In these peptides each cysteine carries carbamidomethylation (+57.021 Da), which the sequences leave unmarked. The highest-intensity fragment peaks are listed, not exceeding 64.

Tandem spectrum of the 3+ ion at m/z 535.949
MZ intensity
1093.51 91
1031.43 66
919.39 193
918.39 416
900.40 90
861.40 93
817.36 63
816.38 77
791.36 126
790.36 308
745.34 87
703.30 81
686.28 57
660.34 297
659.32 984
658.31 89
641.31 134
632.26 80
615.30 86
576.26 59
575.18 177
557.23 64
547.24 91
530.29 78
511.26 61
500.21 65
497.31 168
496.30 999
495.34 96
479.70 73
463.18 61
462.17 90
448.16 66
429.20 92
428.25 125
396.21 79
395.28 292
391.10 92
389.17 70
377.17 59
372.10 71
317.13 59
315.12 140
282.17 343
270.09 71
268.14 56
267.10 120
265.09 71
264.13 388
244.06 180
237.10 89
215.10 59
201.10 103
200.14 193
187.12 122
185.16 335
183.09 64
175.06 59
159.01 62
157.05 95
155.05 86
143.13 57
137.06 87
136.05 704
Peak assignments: 282.17 [y2] | 395.28 [y3] | 496.30 [y4] | 659.32 [y5] | 790.36 [y6] | 861.40 [y7] | 918.39 [y8] | 1031.43 [y9] | 428.25 [b4] | 575.18 [b5] | 745.34 [b7] | 816.38 [b8] | 264.13 [y2-H2O] | 377.17 [y3-H2O] | 641.31 [y5-H2O] | 900.40 [y8-H2O] | 557.23 [b5-H2O] | 1093.51 [b10-NH3] | 157.05 [a2] | 185.16 [y1 or b2] | 136.05 [immonium Y] | 396.21 [y3 M+1] | 497.31 [y4 M+1] | 576.26 [b5 M+1] | 660.34 [y5 M+1] | 791.36 [y6 M+1] | 919.39 [y8 M+1]
Best candidate: IADQFLGAMYTLPR(+10.01)
Match confidence: very high, 99%
Chemical formula: C67[13C]6H114N14[15N]4O20S
Theoretical neutral mass: 1604.8260 Da
Backbone bonds with an ion: 9 of 13
From protein: Lysine-specific histone demethylase 1A (KDM1A, O60341)
Protein positions: 825-838
Taxon: Homo sapiens
Neutral mass: 1604.825 Da
Stretches of unproven order: I1-Q4, P13-R14

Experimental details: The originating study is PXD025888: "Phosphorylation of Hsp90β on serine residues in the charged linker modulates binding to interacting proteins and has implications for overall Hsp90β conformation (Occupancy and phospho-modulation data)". The origin of the sample is Homo sapiens. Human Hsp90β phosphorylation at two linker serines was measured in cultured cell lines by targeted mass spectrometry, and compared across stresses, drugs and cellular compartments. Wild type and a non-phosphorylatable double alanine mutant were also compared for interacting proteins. The peptides were measured on Orbitrap Fusion. Fragment masses are of low resolution, good to about 0.5 m/z.